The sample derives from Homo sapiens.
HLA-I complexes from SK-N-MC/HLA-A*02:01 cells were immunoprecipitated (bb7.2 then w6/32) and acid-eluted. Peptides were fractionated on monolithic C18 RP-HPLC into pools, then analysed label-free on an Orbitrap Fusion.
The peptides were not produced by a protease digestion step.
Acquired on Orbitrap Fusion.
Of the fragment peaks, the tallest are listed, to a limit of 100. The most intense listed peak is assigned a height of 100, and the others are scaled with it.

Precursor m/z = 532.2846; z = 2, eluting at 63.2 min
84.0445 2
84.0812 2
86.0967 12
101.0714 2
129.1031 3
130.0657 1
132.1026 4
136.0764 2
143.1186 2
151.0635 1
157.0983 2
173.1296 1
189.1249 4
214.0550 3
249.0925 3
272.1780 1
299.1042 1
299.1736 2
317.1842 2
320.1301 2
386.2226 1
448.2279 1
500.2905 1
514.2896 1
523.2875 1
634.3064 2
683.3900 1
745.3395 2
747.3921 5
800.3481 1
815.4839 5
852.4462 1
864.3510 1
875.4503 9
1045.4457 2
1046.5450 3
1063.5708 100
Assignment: TM(ox)AKWIQGL
Match confidence: confident, 99%
Other contenders: none in contention
Monoisotopic mass: 1062.5532 Da
Precursor error: +1.4 ppm
Share of listed intensity explained: 85%
Bond coverage: 7 of 8
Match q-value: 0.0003
Peaks accounted for: Q-NH3 immonium 84.0445; K-NH3 immonium 84.0812; L/I immonium 86.0967; Q immonium 101.0714; y1 132.1026; y2 189.1249; b2 249.0925; y3-H2O 299.1736; y3 317.1842; b3 320.1301; internal AKW 386.2226; b4 448.2279; prec-CH4SO++ 500.2905; prec-H2O++ 523.2875; b5 634.3064; b6-CH4SO 683.3900; b6 747.3921; y7 815.4839; b7 875.4503; prec 1063.5708